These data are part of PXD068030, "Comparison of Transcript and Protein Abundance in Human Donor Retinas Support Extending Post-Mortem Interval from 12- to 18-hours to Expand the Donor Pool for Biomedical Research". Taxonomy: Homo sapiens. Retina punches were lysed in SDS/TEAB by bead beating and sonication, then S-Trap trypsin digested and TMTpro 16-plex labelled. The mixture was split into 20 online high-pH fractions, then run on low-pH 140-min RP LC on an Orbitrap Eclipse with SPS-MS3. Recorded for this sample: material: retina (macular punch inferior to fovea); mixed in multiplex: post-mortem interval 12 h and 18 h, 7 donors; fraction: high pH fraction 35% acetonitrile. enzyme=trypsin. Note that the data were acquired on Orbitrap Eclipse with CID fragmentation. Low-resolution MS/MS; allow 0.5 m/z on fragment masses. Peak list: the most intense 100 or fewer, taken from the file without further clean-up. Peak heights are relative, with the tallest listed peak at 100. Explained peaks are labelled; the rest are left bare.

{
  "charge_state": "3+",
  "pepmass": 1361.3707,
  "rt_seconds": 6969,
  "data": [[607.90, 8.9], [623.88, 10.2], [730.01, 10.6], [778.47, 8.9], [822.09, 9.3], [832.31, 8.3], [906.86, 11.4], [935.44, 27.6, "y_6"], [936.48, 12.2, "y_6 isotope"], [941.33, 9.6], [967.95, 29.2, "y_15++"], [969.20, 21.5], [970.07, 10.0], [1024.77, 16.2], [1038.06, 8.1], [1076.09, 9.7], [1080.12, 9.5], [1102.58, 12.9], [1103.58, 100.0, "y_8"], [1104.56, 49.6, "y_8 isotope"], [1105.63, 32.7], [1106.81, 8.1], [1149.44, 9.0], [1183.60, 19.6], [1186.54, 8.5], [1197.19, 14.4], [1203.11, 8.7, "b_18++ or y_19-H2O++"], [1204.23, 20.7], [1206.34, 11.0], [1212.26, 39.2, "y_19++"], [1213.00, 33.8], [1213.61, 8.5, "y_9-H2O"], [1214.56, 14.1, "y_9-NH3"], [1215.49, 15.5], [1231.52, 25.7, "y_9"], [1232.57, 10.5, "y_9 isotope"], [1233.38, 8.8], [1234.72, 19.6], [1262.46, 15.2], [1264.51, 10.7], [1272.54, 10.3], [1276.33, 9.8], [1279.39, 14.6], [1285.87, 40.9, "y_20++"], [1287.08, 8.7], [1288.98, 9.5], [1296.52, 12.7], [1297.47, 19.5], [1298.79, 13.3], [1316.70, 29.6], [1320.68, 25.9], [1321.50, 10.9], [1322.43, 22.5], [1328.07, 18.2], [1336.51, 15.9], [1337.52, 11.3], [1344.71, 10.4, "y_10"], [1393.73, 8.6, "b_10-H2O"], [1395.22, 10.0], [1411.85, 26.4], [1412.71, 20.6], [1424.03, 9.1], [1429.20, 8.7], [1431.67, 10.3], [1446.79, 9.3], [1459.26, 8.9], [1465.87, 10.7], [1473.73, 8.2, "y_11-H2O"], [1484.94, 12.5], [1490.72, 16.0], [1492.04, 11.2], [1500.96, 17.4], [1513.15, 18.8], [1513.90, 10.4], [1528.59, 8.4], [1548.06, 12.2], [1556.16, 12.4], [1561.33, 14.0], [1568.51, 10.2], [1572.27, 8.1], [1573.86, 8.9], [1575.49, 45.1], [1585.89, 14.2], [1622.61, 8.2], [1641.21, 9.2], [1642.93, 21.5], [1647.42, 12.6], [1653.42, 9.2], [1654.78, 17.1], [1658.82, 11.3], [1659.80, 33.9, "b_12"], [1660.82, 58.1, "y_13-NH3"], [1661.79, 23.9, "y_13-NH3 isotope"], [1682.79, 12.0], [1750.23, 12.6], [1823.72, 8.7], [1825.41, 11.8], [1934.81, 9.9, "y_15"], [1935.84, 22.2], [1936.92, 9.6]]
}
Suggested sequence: (tmtpro)-LGSN(deam)TYPFLLTFPDYLPC(cam)SVM(ox)LQPAPQDSGK(tmtpro)
Confidence: 90%
Modified residues: a TMTpro tag on the N-terminus, deamidation on N4, carbamidomethylation on C18, oxidation on M21 and a TMTpro tag on K31
Molecular formula: C174[13C]14H287N37[15N]4O55S2
Theoretical neutral mass: 4081.0714 Da
Precursor mass error: +4.6 ppm
Explained intensity: 32%
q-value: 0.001
Protein match: S-arrestin (SAG, P10523)
Residues: 115-145
Protein's organism: Homo sapiens
Precursor neutral mass: 4081.090 Da